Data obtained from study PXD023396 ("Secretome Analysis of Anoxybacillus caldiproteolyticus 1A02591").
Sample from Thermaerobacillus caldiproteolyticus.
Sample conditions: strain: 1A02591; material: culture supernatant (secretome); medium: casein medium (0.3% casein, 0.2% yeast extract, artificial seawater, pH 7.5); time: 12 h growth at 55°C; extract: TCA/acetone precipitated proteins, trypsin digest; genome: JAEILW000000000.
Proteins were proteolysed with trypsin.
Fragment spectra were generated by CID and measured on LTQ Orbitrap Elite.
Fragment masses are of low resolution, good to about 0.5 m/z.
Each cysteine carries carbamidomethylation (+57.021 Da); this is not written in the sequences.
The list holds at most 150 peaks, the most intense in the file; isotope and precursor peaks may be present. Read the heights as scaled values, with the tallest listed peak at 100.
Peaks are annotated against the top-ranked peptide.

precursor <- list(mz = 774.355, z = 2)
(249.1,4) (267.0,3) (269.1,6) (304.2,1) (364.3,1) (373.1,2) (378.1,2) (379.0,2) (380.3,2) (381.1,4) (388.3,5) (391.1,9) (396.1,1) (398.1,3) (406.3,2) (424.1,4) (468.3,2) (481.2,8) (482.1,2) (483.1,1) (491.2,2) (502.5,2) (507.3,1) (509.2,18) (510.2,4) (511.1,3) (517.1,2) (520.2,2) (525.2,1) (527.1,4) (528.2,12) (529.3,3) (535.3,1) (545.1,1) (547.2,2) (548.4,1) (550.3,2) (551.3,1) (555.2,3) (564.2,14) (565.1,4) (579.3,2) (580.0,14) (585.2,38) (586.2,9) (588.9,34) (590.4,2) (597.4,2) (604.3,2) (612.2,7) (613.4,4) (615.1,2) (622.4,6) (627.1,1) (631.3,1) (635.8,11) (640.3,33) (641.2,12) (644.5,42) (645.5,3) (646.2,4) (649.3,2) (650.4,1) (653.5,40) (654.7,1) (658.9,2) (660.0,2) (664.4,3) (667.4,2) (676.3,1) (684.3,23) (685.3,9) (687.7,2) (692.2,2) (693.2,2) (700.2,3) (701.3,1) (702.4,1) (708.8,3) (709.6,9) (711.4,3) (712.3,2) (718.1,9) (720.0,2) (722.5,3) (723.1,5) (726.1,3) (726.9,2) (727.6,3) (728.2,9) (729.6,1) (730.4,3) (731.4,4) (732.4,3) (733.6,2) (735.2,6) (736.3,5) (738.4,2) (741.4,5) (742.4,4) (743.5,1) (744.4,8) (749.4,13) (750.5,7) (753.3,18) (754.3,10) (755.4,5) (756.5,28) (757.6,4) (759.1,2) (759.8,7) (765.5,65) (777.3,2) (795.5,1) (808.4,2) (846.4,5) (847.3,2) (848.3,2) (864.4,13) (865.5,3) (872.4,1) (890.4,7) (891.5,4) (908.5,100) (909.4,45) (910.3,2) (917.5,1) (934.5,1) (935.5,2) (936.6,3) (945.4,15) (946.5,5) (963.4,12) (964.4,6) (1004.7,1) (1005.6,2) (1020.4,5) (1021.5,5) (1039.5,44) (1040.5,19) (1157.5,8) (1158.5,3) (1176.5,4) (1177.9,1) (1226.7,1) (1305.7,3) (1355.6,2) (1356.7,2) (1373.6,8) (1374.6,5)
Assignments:
391.1,y3
481.2,a4
509.2,b4
528.2,y4
529.3,y4 iso1
585.2,y5
586.2,y5 iso1
588.9,y10²⁺
640.3,b5
641.2,b5 iso1
644.5,y11-H2O²⁺
653.5,y11²⁺
684.3,y6
685.3,y6 iso1
718.1,y12²⁺
749.4,a6
753.3,y7-H2O
765.5,prec-H2O²⁺
846.4,b7-H2O
847.3,b7-H2O iso1
864.4,b7
865.5,b7 iso1
890.4,y8-H2O
908.5,y8
909.4,y8 iso1
945.4,b8-H2O
946.5,b8-H2O iso1
963.4,b8
964.4,b8 iso1
1020.4,b9
1021.5,y9-H2O
1039.5,y9
1040.5,y9 iso1
1157.5,b10
1176.5,y10
1373.6,b12
1374.6,b12 iso1
Proposed sequence: IEEHMHSVGHSER
Estimated confidence: 99%
Not ruled out: none close
Modifications: none; Molecular formula: C63H98N22O22S; Theoretical neutral mass: 1546.6947 Da; Intensity explained: 65%; Bond coverage: 10 of 12; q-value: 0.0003; Source protein: Valine--tRNA ligase (valS, A0A7V9Z428); Organism: Thermaerobacillus caldiproteolyticus; Neutral mass: 1546.695 Da